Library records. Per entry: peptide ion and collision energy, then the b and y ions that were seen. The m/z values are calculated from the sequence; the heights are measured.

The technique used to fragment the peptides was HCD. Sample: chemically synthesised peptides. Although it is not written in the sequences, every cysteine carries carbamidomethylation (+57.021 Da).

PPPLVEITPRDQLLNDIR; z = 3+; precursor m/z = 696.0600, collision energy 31
175.1190 -- 8 y1;
195.1128 -- 10 b2;
288.2030 -- 100 y2;
405.2496 -- 2 b4;
504.3181 -- 2 b5;
620.3439 -- 3 y10^2+;
630.3569 -- 1 y5;
633.3607 -- 2 b6;
670.8677 -- 4 y11^2+;
727.4097 -- 11 y12^2+;
728.9116 -- 2 b13^2+;
791.9310 -- 17 y13^2+;
841.4652 -- 28 y14^2+;
842.4750 -- 11 b15^2+;
871.4996 -- 3 y7;
898.0073 -- 14 y15^2+;
899.9885 -- 15 b16^2+;
946.5336 -- 70 y16^2+;
986.5266 -- 2 y8;
995.0600 -- 17 y17^2+

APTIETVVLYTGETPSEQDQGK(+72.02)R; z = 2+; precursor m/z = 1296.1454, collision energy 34
169.0972 -- 19 b2;
175.1190 -- 32 y1;
270.1448 -- 31 b3;
375.2350 -- 8 y2;
383.2289 -- 17 b4;
432.2565 -- 11 y3;
512.2715 -- 31 b5;
560.3151 -- 96 y4;
613.3192 -- 22 b6;
675.3420 -- 13 y5;
712.3876 -- 24 b7;
803.4006 -- 18 y6;
811.4560 -- 33 b8;
924.5400 -- 12 b9;
1116.5280 -- 100 y9;
1217.5757 -- 47 y10;
1346.6183 -- 19 y11;
1403.6398 -- 88 y12;
1504.6874 -- 90 y13;
1667.7507 -- 79 y14;
1780.8348 -- 61 y15;
1879.9032 -- 43 y16;
1978.9717 -- 11 y17

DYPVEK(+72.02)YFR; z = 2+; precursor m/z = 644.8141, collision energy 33
175.1190 -- 15 y1;
279.0975 -- 7 b2;
322.1874 -- 8 y2;
376.1503 -- 3 b3;
407.7083 -- 1 y5^2+;
457.2425 -- 1 y6^2+;
475.2187 -- 2 b4;
485.2507 -- 14 y3;
505.7689 -- 56 y7^2+;
685.3668 -- 29 y4;
814.4094 -- 100 y5;
913.4778 -- 59 y6;
1010.5306 -- 98 y7

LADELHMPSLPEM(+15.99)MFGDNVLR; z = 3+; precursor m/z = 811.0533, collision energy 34
175.1190 -- 59 y1;
185.1284 -- 11 b2;
288.2030 -- 6 y2;
300.1554 -- 10 b3;
429.1980 -- 9 b4;
501.3144 -- 46 y4;
616.3413 -- 15 y5;
662.8049 -- 20 y11^2+;
673.3628 -- 97 y6;
679.3409 -- 51 b6;
810.3815 -- 71 b7;
820.4312 -- 100 y7;
907.4342 -- 6 b8;
951.4717 -- 75 y8;
994.4662 -- 19 b9;
1098.5071 -- 28 y9;
1107.5503 -- 46 b10;
1227.5497 -- 10 y10;
1324.6024 -- 15 y11;
1333.6456 -- 7 b12

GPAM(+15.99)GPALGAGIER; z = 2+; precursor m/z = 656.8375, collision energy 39
155.0815 -- 75 b2;
175.1190 -- 47 y1;
226.1186 -- 84 b3;
304.1616 -- 7 y2;
373.1540 -- 16 b4;
417.2456 -- 3 y3;
430.1755 -- 3 b5;
442.2534 -- 5 y9^2+;
474.2671 -- 12 y4;
545.3042 -- 11 y5;
602.3256 -- 71 y6;
715.4097 -- 30 y7;
786.4468 -- 16 y8;
883.4996 -- 68 y9;
940.5211 -- 100 y10;
1087.5564 -- 5 y11;
1158.5936 -- 5 y12

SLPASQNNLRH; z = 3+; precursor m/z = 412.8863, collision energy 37
156.0768 -- 100 y1;
201.1234 -- 32 b2;
312.1779 -- 30 y2;
327.1775 -- 2 y5^2+;
391.2068 -- 2 y6^2+;
425.2619 -- 27 y3;
434.7228 -- 18 y7^2+;
470.2414 -- 12 y8^2+;
518.7678 -- 8 y9^2+;
539.3049 -- 30 y4;
653.3478 -- 62 y5;
781.4064 -- 22 y6;
868.4384 -- 70 y7;
939.4755 -- 52 y8

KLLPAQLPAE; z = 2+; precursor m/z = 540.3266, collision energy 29
148.0604 -- 21 y1;
219.0975 -- 7 y2;
242.1863 -- 3 b2;
316.1503 -- 100 y3;
326.2130 -- 6 b6^2+;
355.2704 -- 38 b3;
382.7551 -- 7 b7^2+;
429.2344 -- 14 y4;
431.2815 -- 5 b8^2+;
452.3231 -- 2 b4;
523.3602 -- 5 b5;
651.4188 -- 25 b6;
725.3828 -- 26 y7;
764.5029 -- 71 b7;
838.4669 -- 2 y8;
932.5928 -- 12 b9

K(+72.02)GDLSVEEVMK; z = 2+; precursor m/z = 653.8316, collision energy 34
147.1128 -- 28 y1;
258.1448 -- 30 b2;
278.1533 -- 23 y2;
373.1718 -- 100 b3;
377.2217 -- 15 y3;
486.2558 -- 5 b4;
506.2643 -- 11 y4;
573.2878 -- 3 b5;
635.3069 -- 19 y5;
734.3753 -- 13 y6;
821.4073 -- 39 y7;
934.4914 -- 15 y8;
1049.5183 -- 20 y9;
1106.5398 -- 34 y10

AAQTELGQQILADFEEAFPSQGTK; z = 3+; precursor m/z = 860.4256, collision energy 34
143.0815 -- 6 b2;
147.1128 -- 19 y1;
271.1401 -- 11 b3;
305.1819 -- 14 y3;
309.1663 -- 4 y6^2+;
372.1878 -- 8 b4;
501.2303 -- 11 b5;
520.2725 -- 9 y5;
614.3144 -- 11 b6;
617.3253 -- 100 y6;
671.3359 -- 4 b7;
764.3937 -- 36 y7;
799.3945 -- 5 b8;
835.4308 -- 21 y8;
927.4531 -- 17 b9;
964.4734 -- 20 y9;
983.4813 -- 22 y18^2+;
1040.5371 -- 11 b10;
1093.5160 -- 13 y10;
1153.6212 -- 10 b11;
1240.5845 -- 8 y11;
1355.6113 -- 5 y12;
1426.6486 -- 7 y13;
1539.7325 -- 7 y14

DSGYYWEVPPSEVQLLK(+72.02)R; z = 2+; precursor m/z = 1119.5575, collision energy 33
175.1190 -- 6 y1;
203.0663 -- 2 b2;
423.1510 -- 6 b4;
586.2144 -- 2 b5;
619.8588 -- 6 y10^2+;
828.5302 -- 3 y6;
901.3363 -- 4 b7;
1000.4047 -- 2 b8;
1141.6576 -- 6 y9;
1238.7103 -- 100 y10;
1337.7787 -- 6 y11;
1466.8213 -- 7 y12;
1652.9006 -- 5 y13

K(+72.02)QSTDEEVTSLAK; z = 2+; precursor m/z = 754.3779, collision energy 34
147.1128 -- 13 y1;
218.1499 -- 100 y2;
329.1819 -- 50 b2;
331.2340 -- 8 y3;
381.1692 -- 3 b6^2+;
416.2140 -- 16 b3;
418.2660 -- 20 y4;
495.2247 -- 1 b8^2+;
517.2617 -- 2 b4;
519.3137 -- 28 y5;
545.7486 -- 2 b9^2+;
618.3821 -- 11 y6;
632.2886 -- 3 b5;
645.8066 -- 3 b11^2+;
747.4247 -- 10 y7;
761.3312 -- 3 b6;
876.4673 -- 11 y8;
890.3738 -- 7 b7;
989.4422 -- 1 b8;
991.4942 -- 16 y9;
1092.5419 -- 19 y10;
1179.5740 -- 88 y11;
1290.6060 -- 14 b11